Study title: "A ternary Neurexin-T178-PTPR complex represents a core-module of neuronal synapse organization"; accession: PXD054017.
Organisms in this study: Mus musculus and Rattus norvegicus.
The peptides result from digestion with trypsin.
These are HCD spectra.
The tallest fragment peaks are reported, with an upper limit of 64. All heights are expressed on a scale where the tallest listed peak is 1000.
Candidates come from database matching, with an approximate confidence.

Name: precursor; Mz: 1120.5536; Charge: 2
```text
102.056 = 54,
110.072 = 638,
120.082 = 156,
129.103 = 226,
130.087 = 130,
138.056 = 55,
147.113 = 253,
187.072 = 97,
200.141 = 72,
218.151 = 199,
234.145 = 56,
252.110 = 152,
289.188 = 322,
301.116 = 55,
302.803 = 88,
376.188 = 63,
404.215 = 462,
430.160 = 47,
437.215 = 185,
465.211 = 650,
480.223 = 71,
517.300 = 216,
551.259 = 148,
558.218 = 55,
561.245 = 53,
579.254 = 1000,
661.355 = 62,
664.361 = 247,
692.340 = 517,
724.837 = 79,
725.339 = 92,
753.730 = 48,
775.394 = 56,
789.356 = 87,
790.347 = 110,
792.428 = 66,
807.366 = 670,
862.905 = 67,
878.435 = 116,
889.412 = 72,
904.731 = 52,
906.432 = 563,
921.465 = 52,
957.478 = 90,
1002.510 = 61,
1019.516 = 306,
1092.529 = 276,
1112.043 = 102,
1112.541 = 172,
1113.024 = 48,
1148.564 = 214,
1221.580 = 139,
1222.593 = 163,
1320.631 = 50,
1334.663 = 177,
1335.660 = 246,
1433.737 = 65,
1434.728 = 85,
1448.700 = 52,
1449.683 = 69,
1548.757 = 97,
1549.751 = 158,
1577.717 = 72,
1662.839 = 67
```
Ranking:
  [Formyl]-LGEHNINVLEGNEQFVNSAK (tentative, 40%)
Interpreted peaks:
imm(E)	102.056
imm(H)	110.072
imm(F)	120.082
y1-H2O	129.103
y1-NH3	130.087
y1	147.113
y2-H2O	200.141
y2	218.151
internal-EGN	301.116
internal-EGNE	430.160
a4	437.215
b4	465.211
a5	551.259
b5-H2O	561.245
b5	579.254
b6	692.340
b7-NH3	789.356
p-NH3++	1112.043
p-NH3++ M+1	1112.541
y12	1335.660
y13	1434.728